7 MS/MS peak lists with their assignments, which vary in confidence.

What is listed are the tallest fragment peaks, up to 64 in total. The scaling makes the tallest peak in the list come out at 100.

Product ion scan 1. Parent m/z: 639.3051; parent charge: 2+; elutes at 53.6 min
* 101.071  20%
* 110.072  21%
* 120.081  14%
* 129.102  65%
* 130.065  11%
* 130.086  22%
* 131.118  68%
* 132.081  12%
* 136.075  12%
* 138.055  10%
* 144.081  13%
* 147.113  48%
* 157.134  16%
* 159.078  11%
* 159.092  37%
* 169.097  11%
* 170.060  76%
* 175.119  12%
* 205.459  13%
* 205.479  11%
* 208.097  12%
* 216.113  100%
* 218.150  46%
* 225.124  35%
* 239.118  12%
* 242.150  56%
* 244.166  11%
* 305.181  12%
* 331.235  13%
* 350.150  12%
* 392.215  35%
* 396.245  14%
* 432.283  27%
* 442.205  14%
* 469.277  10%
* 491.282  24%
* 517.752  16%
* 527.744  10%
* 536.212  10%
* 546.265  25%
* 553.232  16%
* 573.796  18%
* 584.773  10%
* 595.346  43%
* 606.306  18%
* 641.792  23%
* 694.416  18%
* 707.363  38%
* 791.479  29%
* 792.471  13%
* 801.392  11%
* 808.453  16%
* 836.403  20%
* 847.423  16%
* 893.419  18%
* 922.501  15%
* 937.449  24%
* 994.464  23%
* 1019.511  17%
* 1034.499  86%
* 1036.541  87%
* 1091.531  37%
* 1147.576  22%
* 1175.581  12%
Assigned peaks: y1 147.113 | y2 218.150 | y3 305.181 | y4 392.215 | y5 491.282 | y6 606.306 | y7 707.363 | y8 836.403 | y9 937.449 | y10 1034.499 | y10²⁺ 517.752 | b3 442.205 | y1-H2O 129.102 | y1-NH3 130.086 | b4-H2O 553.232 | a1 216.113 | imm(W) 159.092
Top hit: [Carbamidomethyl]-WPTETDVSSAK
Reliability: moderate
Lower-ranked matches: n/a

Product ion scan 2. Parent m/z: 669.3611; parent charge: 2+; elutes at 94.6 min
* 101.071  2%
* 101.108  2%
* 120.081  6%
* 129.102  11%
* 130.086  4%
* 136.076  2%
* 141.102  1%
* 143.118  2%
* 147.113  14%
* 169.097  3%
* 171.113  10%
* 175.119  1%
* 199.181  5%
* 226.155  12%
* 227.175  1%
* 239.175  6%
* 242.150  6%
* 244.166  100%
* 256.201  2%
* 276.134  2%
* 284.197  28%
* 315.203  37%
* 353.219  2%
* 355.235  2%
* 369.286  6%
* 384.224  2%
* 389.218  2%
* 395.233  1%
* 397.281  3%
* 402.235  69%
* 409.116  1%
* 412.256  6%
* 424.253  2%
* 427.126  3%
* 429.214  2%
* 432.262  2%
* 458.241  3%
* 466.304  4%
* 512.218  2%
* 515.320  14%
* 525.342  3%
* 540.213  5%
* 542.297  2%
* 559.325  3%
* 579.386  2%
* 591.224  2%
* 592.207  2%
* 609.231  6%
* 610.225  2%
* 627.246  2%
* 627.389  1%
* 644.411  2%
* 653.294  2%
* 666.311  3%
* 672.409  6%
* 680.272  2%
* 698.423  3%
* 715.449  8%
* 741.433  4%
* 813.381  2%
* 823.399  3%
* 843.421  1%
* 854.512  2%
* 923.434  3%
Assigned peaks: y1 147.113 | y2 244.166 | y3 315.203 | y4 402.235 | y5 515.320 | y6 666.311 | y7 813.381 | b2 171.113 | b3 284.197 | b4 397.281 | b5 525.342 | b6 672.409 | b7 823.399 | y1-H2O 129.102 | y1-NH3 130.086 | y2-H2O 226.155 | y4-H2O 384.224 | y8-H2O 923.434 | a2 143.118 | a3 256.201 | a4 369.286 | a6 644.411 | internal AP-CO 141.102 | internal AP 169.097 | internal LI-CO 199.181 | internal LI 227.175 | internal IQ 242.150 | internal QF 276.134 | internal LIQ 355.235 | internal IQF 389.218 | internal GLIQ 412.256 | internal QFC[Trioxidation] 427.126 | internal IQFC[Trioxidation] 540.213 | imm(Q) 101.071 | imm(K) 101.108 | imm(F) 120.081
Top hit: IGLIQFC[Trioxidation]LSAPK
Reliability: high
Lower-ranked matches: n/a
PTMs: trioxidation on C7 | Precursor error: +1.2 ppm

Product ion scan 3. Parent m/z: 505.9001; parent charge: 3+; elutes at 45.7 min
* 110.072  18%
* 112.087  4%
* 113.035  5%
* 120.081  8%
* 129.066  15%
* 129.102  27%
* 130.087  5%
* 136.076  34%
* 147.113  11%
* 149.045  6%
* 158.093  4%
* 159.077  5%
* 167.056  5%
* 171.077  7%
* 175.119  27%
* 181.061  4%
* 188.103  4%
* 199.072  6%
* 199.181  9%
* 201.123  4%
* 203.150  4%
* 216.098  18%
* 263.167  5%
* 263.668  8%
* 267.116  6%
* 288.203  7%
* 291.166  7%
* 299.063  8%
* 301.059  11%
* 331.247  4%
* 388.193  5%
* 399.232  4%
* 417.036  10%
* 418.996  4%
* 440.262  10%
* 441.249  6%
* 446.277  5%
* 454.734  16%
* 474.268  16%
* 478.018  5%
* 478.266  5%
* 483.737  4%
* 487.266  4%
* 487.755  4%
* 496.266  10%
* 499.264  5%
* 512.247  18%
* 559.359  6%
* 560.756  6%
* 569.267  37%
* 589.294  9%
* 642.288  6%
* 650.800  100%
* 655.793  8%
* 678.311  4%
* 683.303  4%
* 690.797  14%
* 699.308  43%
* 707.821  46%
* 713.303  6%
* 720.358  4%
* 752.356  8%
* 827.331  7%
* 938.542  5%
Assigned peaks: y1 175.119 | y2 288.203 | y3 474.268 | y4 589.294 | y5 752.356 | y6²⁺ 454.734 | y7²⁺ 512.247 | y8²⁺ 569.267 | y9²⁺ 650.800 | y10²⁺ 707.821 | b2 216.098 | y1-NH3 158.093 | y8-NH3²⁺ 560.756 | y9-NH3²⁺ 642.288 | y10-NH3²⁺ 699.308 | b2-NH3 199.072 | a2 188.103 | imm(R-NH3) 112.087 | imm(Y) 136.076
Top hit: TNYNDRYDE[Carbamidomethyl]IR
Reliability: moderate
Lower-ranked matches: n/a

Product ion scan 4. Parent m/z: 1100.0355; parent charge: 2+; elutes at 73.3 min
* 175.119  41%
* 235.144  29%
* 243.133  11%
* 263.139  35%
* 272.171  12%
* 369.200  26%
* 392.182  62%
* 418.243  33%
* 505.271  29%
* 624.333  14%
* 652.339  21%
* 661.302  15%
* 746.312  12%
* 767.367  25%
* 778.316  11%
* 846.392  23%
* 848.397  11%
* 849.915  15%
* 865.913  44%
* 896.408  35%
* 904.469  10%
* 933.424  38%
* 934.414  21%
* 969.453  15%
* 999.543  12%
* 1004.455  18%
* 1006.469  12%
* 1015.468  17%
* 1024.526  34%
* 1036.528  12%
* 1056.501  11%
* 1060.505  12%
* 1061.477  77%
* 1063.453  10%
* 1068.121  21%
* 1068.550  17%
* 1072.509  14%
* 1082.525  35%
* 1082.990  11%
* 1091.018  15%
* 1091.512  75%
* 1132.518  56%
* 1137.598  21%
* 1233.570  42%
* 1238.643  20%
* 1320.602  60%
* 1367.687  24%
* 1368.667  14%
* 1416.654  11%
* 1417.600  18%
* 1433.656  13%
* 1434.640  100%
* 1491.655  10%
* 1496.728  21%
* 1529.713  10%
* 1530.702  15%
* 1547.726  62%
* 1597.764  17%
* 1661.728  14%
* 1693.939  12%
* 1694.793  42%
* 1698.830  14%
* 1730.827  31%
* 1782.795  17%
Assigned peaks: y1 175.119 | y2 369.200 | y4 661.302 | y7 846.392 | y8 933.424 | y9 1004.455 | y10 1061.477 | y11 1132.518 | y12 1233.570 | y13 1320.602 | y14 1434.640 | y15 1547.726 | y16 1694.793 | b2 263.139 | b3 392.182 | b4 505.271 | b5 652.339 | y14-NH3 1417.600 | y15-H2O 1529.713 | y15-NH3 1530.702 | a2 235.144 | precursor-H2O²⁺ 1091.018 | precursor-NH3²⁺ 1091.512 | internal EL 243.133
Top hit: YVELFLNSTAGASGGAYEH[Carbamidomethyl]R
Reliability: high
Lower-ranked matches: n/a
PTMs: carbamidomethylation on H19 | Precursor error: +7.8 ppm

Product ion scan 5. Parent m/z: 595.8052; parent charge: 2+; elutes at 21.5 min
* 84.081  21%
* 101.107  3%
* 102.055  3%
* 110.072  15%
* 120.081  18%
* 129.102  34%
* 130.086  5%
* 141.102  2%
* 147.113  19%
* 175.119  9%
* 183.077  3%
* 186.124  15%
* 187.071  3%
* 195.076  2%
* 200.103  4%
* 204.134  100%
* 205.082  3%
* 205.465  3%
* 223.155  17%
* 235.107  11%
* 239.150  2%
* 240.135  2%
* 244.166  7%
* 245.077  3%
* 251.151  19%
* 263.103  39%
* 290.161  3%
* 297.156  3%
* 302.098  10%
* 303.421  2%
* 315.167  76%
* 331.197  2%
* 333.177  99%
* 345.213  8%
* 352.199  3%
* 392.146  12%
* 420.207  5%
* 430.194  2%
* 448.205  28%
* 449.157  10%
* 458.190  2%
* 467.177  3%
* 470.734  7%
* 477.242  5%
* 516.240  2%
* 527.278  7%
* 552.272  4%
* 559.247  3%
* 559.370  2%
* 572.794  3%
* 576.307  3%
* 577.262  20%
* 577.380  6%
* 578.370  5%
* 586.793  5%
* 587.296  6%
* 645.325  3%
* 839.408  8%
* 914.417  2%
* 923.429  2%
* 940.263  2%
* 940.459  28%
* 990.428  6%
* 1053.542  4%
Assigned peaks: y1 175.119 | y5 645.325 | y6 839.408 | y6²⁺ 420.207 | y7 940.459 | y7²⁺ 470.734 | y8 1053.542 | y8²⁺ 527.278 | b2 251.151 | b3 352.199 | y7-NH3 923.429 | a2 223.155 | precursor-H2O²⁺ 586.793 | precursor-NH3²⁺ 587.296 | imm(E) 102.055 | imm(H) 110.072
Top hit: HLTH[Carbamidomethyl]ENVQR
Reliability: moderate
Lower-ranked matches: n/a

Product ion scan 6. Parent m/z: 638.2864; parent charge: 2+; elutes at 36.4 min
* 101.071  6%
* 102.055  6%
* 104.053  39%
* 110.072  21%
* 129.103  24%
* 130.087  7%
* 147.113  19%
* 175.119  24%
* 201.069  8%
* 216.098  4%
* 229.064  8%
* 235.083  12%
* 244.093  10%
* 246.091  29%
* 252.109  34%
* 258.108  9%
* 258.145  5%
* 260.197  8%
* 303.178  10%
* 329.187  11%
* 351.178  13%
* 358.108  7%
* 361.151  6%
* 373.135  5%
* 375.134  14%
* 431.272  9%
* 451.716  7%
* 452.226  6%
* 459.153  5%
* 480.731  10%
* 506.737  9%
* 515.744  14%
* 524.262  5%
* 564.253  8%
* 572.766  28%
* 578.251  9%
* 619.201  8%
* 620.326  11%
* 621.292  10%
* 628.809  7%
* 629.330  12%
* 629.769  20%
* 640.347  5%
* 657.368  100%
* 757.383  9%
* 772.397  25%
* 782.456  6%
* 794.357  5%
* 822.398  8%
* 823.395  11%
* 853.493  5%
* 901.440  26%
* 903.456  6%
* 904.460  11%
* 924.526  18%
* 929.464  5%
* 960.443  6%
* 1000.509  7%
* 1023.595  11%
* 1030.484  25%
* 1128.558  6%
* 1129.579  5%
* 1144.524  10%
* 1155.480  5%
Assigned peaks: y1 175.119 | y2 303.178 | y3 431.272 | y5 657.368 | y5²⁺ 329.187 | y6 772.397 | y7 901.440 | y8 1030.484 | y8²⁺ 515.744 | y9 1144.524 | y9²⁺ 572.766 | b2 246.091 | b3 375.134 | b5 619.201 | y5-NH3 640.347 | y8-H2O²⁺ 506.737 | y9-NH3²⁺ 564.253 | b2-NH3 229.064 | b3-NH3 358.108 | precursor-NH3²⁺ 629.769 | internal NE-CO 216.098 | internal NE 244.093 | internal EK 258.145 | internal NEE 373.135 | imm(Q) 101.071 | imm(E) 102.055 | imm(M) 104.053
Top hit: MNEEDPEKQR
Reliability: very high
Lower-ranked matches: n/a
PTMs: none | Precursor error: +1.7 ppm

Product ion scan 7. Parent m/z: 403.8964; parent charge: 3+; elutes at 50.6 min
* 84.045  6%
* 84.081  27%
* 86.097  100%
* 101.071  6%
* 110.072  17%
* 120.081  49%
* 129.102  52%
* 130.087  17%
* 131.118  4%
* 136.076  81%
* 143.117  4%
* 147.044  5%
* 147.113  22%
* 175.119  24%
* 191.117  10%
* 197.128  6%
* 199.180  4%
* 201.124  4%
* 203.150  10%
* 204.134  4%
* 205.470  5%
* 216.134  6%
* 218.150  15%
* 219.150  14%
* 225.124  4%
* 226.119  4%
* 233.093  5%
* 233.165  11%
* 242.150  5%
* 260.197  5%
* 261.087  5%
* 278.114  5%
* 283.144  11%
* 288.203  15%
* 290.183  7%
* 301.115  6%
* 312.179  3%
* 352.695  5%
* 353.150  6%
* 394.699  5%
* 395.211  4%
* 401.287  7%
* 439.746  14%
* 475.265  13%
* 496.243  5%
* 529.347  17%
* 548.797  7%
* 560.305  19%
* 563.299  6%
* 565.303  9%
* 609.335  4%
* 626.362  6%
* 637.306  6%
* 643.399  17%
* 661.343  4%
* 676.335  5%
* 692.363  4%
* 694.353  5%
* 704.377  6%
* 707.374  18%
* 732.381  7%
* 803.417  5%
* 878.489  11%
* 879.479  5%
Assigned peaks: -
Top hit: unknown

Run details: Organism(s): Homo sapiens. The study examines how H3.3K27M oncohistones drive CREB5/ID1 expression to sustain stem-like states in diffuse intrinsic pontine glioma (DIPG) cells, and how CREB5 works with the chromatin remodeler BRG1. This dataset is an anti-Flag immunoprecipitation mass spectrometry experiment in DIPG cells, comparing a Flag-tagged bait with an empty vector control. Whole cell lysates pulled down with anti-Flag affinity gel; eluates run on SDS-PAGE, Coomassie-stained, all bands excised and in-gel digested; LC-MS/MS on Q Exactive HF; proteins searched against human UniProt at 1% FDR. The peptides result from digestion with trypsin. Which instrument and fragmentation? Q Exactive HF and HCD.